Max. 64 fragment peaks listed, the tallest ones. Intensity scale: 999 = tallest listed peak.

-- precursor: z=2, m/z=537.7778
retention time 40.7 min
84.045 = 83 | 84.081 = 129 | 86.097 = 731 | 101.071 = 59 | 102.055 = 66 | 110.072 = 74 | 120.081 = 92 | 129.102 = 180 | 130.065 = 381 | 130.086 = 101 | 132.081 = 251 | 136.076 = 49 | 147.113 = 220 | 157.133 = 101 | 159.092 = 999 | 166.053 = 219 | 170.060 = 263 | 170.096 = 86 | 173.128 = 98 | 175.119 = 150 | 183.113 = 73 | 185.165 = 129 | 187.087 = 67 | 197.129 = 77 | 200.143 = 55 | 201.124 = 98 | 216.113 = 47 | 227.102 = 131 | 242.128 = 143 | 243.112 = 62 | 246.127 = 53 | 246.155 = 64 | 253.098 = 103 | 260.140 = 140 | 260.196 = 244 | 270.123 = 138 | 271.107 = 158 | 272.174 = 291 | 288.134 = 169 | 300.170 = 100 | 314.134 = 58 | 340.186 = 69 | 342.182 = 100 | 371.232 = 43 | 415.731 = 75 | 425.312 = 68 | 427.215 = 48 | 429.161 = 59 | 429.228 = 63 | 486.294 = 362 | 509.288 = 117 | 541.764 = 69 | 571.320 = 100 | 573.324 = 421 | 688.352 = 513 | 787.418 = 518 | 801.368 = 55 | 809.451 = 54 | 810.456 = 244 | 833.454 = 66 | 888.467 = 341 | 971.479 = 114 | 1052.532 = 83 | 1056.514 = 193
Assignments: 147.113: y_1 +K | 260.196: y_2 +L | 486.294: y_4 +PE | 573.324: y_5 +S | 688.352: y_6 +D | 787.418: y_7 +V | 888.467: y_8 +T | 288.134: b_2 +WT | 129.102: y_1-H2O | 130.086: y_1-NH3 | 371.232: y_3-H2O | 270.123: b_2-H2O | 260.140: a_2 | 173.128: int. TV-CO | 183.113: int. TV-H2O | 201.124: int. TV | 227.102: int. PE | 314.134: int. SPE | 340.186: int. PEL | 427.215: int. SPEL | 429.161: int. DSPE | 84.045: Imm-E-H2O | 84.081: Imm-K-NH3 | 86.097: Imm-L/I | 102.055: Imm-E | 159.092: Imm-W
Peptide candidates:
1. WTVDSPELK - 0.99
Modified residues: none | Calculated mass: 1073.5393 Da | Error: +1.6 ppm | Explained intensity: 57% | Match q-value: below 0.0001 | Neutral mass: 1073.541 Da | Order not shown by the fragments: P6-E7

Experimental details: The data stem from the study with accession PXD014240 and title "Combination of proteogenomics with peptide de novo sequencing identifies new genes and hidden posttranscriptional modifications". The analysed material came from Sordaria macrospora. Experimental condition: strain: R19027 (wild type); genotype: wild type; genome: PRJNA391581; material: mycelium; time: 7 days; medium: BMM liquid medium; method: trypsin digestion, pH 8. Protease used: trypsin.